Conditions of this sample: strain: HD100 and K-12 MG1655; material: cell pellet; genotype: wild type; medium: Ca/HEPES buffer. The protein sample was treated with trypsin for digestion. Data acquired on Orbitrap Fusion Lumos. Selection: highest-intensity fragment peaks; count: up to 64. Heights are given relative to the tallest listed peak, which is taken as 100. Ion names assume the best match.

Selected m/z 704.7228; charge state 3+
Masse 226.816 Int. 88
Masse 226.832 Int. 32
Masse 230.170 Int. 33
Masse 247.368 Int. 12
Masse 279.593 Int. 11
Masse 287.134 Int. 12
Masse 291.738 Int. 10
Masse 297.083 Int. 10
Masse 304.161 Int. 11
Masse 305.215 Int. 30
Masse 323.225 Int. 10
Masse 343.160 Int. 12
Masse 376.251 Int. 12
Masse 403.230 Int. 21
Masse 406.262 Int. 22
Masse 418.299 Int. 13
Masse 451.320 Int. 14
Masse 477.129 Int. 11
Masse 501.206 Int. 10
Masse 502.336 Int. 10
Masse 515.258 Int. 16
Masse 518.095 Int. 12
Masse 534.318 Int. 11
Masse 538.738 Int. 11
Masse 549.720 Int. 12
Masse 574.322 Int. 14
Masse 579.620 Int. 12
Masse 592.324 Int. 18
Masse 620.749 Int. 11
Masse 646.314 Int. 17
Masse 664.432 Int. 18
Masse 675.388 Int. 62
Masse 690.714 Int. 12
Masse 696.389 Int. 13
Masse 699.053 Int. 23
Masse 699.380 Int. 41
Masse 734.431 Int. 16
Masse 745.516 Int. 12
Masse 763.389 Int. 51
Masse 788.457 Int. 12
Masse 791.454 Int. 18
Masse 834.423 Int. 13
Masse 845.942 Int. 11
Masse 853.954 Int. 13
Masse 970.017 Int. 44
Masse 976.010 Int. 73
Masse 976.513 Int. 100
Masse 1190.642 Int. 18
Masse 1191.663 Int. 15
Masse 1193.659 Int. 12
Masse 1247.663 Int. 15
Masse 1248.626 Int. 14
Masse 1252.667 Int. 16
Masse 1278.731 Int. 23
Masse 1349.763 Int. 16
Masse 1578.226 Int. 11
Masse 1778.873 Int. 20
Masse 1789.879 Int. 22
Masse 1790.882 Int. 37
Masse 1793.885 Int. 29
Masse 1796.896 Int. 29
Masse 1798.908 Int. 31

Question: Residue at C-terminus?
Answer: Arginine (R)

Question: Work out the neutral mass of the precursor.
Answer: Neutral mass: 2111.147 Da; formula: (m/z − 1.00728) × 3.

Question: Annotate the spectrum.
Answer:
| m/z | ion |
|---|---|
| 304.161 | y_2 |
| 403.230 | y_3 |
| 646.314 | y_5 |
| 1278.731 | y_8 |
| 1349.763 | y_9 |
| 675.388 | y_9^2 |
| 853.954 | y_12^2 |
| 406.262 | b_1 |
| 534.318 | b_2 |
| 763.389 | b_4 |
| 834.423 | b_5 |
| 287.134 | y_2-NH3 |
| 699.053 | precursor-NH3^3 |
| 343.160 | NEV internal |
| 305.215 | intact tag |

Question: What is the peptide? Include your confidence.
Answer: [TMTpro]-TQNDASLK[TMTpro]NEVER [99%]